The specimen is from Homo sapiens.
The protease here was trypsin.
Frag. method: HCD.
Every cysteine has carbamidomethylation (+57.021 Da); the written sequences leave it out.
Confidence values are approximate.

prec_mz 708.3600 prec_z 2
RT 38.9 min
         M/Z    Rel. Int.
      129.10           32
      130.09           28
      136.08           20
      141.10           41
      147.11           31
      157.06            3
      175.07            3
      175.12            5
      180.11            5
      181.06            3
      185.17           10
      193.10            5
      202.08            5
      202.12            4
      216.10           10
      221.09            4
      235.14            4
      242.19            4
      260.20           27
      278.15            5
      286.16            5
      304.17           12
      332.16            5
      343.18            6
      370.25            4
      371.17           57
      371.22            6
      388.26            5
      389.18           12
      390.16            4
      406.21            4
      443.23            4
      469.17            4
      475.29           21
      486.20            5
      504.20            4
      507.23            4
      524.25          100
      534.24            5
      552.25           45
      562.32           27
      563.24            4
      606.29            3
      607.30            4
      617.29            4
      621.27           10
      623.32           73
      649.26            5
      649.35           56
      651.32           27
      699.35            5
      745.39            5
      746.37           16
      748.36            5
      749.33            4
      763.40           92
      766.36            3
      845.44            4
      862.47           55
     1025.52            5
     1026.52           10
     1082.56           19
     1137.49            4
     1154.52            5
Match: [Acetyl]-YKGYVNSSSQIK
Estimated confidence: strong
Not ruled out: n/a
Mods: acetylation on the N-terminus
Chemical formula: C63H98N16O21
Monoisotopic mass: 1414.7092 Da
Matched intensity: 49%
Residues whose order the peaks leave open: Y1-K2
Fragment annotation: y1 at 147.11, y2 at 260.20, y3 at 388.26, y4 at 475.29, y5 at 562.32, y6 at 649.35, y7 at 763.40, y8 at 862.47, y9 at 1025.52, y10 at 1082.56, y1-18 at 129.10, y1-17 at 130.09, y2-18 at 242.19, y3-18 at 370.25, y7-18 at 745.39, y7-17 at 746.37, y8-17 at 845.44, prec-18^2 at 699.35, int(SS-18) at 157.06, int(SS) at 175.07, int(GY-28) at 193.10, int(NS) at 202.08, int(SQ) at 216.10, int(GY) at 221.09, int(SSSQ) at 390.16, imm. Y at 136.08